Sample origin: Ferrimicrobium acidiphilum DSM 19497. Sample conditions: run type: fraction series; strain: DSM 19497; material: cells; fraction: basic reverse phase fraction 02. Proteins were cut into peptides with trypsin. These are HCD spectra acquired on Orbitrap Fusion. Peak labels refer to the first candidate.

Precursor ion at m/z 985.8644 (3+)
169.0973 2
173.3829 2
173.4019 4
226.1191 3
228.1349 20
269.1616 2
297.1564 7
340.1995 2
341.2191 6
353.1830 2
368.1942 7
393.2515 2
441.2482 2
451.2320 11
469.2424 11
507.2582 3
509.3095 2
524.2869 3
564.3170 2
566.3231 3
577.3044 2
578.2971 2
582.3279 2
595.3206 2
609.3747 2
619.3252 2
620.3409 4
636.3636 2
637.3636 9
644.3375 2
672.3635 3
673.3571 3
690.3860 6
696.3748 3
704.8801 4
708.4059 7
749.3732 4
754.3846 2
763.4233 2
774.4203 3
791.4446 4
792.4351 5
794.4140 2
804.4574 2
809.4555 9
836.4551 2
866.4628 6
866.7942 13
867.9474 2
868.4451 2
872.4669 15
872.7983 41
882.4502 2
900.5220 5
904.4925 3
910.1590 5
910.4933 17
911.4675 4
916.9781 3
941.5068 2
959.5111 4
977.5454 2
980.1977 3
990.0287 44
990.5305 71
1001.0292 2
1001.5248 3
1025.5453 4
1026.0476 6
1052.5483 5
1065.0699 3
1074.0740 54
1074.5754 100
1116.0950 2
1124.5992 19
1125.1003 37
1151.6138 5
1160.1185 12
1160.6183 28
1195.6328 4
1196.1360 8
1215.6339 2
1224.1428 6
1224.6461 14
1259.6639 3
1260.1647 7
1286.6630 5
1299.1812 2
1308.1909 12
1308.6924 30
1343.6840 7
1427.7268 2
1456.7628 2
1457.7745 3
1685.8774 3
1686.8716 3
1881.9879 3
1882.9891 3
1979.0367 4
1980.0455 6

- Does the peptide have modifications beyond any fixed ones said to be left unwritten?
  No modifications to list.

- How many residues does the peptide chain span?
  The peptide is 30 residues long.

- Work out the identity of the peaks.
  internal PA at 169.0973, internal PAG at 226.1191, b2 at 228.1349, internal PAGA at 297.1564, b3 at 341.2191, internal PAGAA at 368.1942, y3 at 393.2515, internal PAGAAT at 469.2424, b5 at 509.3095, a7 at 609.3747, b7-NH3 at 620.3409, b7 at 637.3636, b8 at 708.4059, y6 at 754.3846, b9-H2O at 791.4446, b9-NH3 at 792.4351, b9 at 809.4555, y27+++ at 872.4669, y27+++ iso1 at 872.7983, y7 at 882.4502, y28+++ at 910.1590, y18++ at 941.5068, b11 at 977.5454, precursor-NH3+++ at 980.1977, y19++ at 990.0287, y19++ iso1 at 990.5305, y20++ at 1025.5453, y20++ iso1 at 1026.0476, y9 at 1052.5483, y21-H2O++ at 1065.0699, y21++ at 1074.0740, y21++ iso1 at 1074.5754, y22-NH3++ at 1116.0950, y22++ at 1124.5992, y22++ iso1 at 1125.1003, y23-NH3++ at 1151.6138, y23++ at 1160.1185, y23++ iso1 at 1160.6183, y24++ at 1195.6328, y24++ iso1 at 1196.1360, y25-NH3++ at 1215.6339, y25++ at 1224.1428, y25++ iso1 at 1224.6461, y26++ at 1259.6639, y26++ iso1 at 1260.1647, y11 at 1286.6630, y27-H2O++ at 1299.1812, y27++ at 1308.1909, y27++ iso1 at 1308.6924, y12 at 1343.6840, y13 at 1456.7628, y13 iso1 at 1457.7745, y16 at 1685.8774, y16 iso1 at 1686.8716, y18 at 1881.9879, y18 iso1 at 1882.9891, y19 at 1979.0367, y19 iso1 at 1980.0455

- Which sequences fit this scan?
  INLPAGAATPAPPVGTALGPHGIQTMEFVK
Reliability: 0.99